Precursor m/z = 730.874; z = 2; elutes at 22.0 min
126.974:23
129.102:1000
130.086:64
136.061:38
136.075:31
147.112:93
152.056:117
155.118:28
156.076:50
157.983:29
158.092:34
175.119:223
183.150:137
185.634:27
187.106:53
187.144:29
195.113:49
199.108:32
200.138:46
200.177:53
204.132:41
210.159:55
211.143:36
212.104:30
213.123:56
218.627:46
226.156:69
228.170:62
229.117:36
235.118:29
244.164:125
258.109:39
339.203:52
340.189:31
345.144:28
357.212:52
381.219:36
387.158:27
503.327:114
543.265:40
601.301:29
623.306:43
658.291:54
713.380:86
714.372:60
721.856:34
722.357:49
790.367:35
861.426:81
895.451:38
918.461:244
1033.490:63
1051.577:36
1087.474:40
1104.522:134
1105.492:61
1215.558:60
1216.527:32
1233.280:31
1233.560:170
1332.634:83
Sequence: KVEADGENDRTVK - 99%
Mods: none | Elemental formula: C59H101N19O24 | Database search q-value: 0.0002 | Neutral mass: 1459.733 Da
Annotation:
126.974:23 <none>
129.102:1000 <y1-18>
130.086:64 <y1-17>
136.061:38 <none>
136.075:31 <none>
147.112:93 <y1>
152.056:117 <none>
155.118:28 <none>
156.076:50 <none>
157.983:29 <none>
158.092:34 <none>
175.119:223 <none>
183.150:137 <none>
185.634:27 <none>
187.106:53 <none>
187.144:29 <none>
195.113:49 <none>
199.108:32 <none>
200.138:46 <none>
200.177:53 <a2>
204.132:41 <none>
210.159:55 <b2-18>
211.143:36 <b2-17>
212.104:30 <none>
213.123:56 <none>
218.627:46 <none>
226.156:69 <none>
228.170:62 <b2>
229.117:36 <none>
235.118:29 <none>
244.164:125 <none>
258.109:39 <none>
339.203:52 <b3-18>
340.189:31 <b3-17>
345.144:28 <none>
357.212:52 <b3>
381.219:36 <none>
387.158:27 <none>
503.327:114 <y4>
543.265:40 <none>
601.301:29 <none>
623.306:43 <none>
658.291:54 <none>
713.380:86 <none>
714.372:60 <none>
721.856:34 <parent-18^2>
722.357:49 <parent-17^2>
790.367:35 <none>
861.426:81 <none>
895.451:38 <none>
918.461:244 <y8>
1033.490:63 <y9>
1051.577:36 <none>
1087.474:40 <none>
1104.522:134 <y10>
1105.492:61 <none>
1215.558:60 <b11>
1216.527:32 <y11-17>
1233.280:31 <none>
1233.560:170 <y11>
1332.634:83 <y12>

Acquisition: For digestion, trypsin was used. Instrument for these spectra: Q Exactive HF.